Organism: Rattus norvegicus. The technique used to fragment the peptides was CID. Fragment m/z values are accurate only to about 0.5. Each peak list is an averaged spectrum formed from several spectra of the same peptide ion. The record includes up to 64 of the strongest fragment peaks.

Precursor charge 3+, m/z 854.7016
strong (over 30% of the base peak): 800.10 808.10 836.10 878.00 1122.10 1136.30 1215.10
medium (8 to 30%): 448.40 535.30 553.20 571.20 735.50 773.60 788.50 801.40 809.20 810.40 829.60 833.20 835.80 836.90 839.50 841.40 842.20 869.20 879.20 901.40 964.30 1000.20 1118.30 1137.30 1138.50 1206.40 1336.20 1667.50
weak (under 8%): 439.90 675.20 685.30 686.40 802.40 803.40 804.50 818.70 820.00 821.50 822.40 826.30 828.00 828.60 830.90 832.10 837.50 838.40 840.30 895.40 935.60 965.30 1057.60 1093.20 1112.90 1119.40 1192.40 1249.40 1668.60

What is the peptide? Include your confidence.
LGNREDPLPQDSFEGVDEDEWD (confidence 99%)

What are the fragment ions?
1122.10 -> b20^2+; 878.00 -> b16^2+; 1215.10 -> b21^2+; 800.10 -> b14^2+; 808.10 -> y6; 448.40 -> b8^2+; 553.20 -> b5-NH3; 1000.20 -> b18^2+; 964.30 -> y8; 1667.50 -> y14; 735.50 -> b13^2+; 869.20 -> b16-H2O^2+ or b16-NH3^2+; 1206.40 -> b21-NH3^2+ or b21-H2O^2+; 809.20 -> y6 M+1; 1668.60 -> y14 M+1; 685.30 -> b6; 1093.20 -> y9; 895.40 -> b8; 1057.60 -> b19^2+; 935.60 -> b17^2+; 828.60 -> b15^2+; 1112.90 -> b20-H2O^2+; 675.20 -> y5-H2O; 965.30 -> y8 M+1

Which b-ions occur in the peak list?
b6, b8, b13, b14, b15, b16, b17, b18, b19, b20 and b21.

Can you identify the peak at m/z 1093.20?
The ion y9 accounts for m/z 1093.20: the last 9 residues (EGVDEDEWD), charge 1+.